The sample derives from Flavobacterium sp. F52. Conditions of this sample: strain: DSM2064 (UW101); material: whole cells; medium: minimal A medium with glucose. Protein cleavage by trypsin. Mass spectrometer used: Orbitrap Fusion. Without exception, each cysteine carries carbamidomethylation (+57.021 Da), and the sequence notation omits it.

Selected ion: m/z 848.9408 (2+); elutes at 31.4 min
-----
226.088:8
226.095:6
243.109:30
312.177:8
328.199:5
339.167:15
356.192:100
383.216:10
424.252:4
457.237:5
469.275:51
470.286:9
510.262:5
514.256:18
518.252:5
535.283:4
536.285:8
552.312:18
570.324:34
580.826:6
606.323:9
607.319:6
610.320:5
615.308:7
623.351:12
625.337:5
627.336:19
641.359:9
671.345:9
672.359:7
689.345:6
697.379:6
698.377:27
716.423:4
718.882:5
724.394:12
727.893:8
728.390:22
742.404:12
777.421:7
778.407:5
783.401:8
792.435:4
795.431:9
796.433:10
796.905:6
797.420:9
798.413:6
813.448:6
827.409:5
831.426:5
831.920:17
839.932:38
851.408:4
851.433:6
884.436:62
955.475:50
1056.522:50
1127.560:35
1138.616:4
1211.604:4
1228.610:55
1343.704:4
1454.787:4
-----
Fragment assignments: 356.19 b3, 884.44 y8, 1228.61 y12, 469.28 b4, 1056.52 y10, 955.48 y9, 839.93 prec-H2O(2+), 1127.56 y11, 570.32 b5, 243.11 b2, 698.38 y6, 627.34 y5, 514.26 y4, 552.31 b5-H2O, 339.17 b3-NH3, 623.35 b6-H2O, 742.40 b7, 724.39 b7-H2O, 383.22 y3, 796.43 b8-H2O M+1, 795.43 b8-H2O, 671.35 y13(2+), 641.36 b6, 783.40 y15-NH3(2+), 727.89 y14(2+), 312.18 y2, 813.45 b8, 328.20 a3, 827.41 y7, 718.88 y14-H2O(2+), 610.32 y5-NH3, 1454.79 y14
Putative peptide: NQLLTATAGEAIMAHR
Confidence in the match: firm, 99%
Alternative assignments: nothing close
Mods: none
Calculated mass: 1695.8726 Da
Explained intensity: 77%
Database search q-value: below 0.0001
Measured neutral mass: 1695.867 Da
Residues the ladder does not order: N1-Q2, H15-R16